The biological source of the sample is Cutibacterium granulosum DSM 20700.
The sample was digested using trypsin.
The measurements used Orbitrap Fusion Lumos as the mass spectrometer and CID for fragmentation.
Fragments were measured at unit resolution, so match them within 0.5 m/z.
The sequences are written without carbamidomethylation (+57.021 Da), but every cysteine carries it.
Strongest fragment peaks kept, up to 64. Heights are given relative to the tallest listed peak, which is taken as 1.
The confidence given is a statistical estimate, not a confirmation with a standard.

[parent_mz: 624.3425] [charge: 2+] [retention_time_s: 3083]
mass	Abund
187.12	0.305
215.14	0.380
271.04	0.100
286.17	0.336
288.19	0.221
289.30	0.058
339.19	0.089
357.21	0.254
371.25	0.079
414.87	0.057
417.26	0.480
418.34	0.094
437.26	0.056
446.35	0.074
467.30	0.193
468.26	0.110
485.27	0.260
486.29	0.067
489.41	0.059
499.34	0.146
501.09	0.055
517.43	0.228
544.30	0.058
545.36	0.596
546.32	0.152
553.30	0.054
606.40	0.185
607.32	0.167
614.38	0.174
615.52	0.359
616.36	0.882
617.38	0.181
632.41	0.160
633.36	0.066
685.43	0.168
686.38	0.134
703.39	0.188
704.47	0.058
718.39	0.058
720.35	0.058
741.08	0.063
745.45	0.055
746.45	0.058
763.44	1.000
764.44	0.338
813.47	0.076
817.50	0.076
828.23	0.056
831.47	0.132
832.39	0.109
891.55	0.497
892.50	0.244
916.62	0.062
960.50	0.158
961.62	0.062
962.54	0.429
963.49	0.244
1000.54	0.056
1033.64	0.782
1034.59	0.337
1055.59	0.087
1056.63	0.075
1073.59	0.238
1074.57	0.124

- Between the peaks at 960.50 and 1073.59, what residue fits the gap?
  Subtraction gives 113.09, which matches the residue mass of leucine or isoleucine (L/I) (113.08).

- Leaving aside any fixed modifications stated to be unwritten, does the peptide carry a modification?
  No, nothing to report.

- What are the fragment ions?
  a2 187.12; b2 215.14; b3 286.17; y2 288.19; b4-18 339.19; b4 357.21; y3 417.26; y3 M+1 418.34; y7-18^2 437.26; y7^2 446.35; b5-18 467.30; b5 485.27; b5 M+1 486.29; y9^2 517.43; y4 545.36; y4 M+1 546.32; b6-18 614.38; p-18^2 615.52; y5 616.36; y5 M+1 617.38; b6 632.41; b6 M+1 633.36; b7-18 685.43; b7 703.39; b7 M+1 704.47; y6-18 745.45; y6-17 746.45; y6 763.44; y6 M+1 764.44; b8-18 813.47; b8 831.47; y7 891.55; y7 M+1 892.50; b9 960.50; b9 M+1 961.62; y8 962.54; y8 M+1 963.49; y9 1033.64; y9 M+1 1034.59; b10-18 1055.59; b10 1073.59; b10 M+1 1074.57

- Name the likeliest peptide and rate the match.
  TLAAQFAQELR (99%)

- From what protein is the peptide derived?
  UvrABC system protein B (uvrB, U1FAR9), residues 77 to 87.

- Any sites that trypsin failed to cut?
  No missed sites.

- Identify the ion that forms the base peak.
  mz=763.44; ion=y6; description=the last 6 residues (FAQELR), charge 1+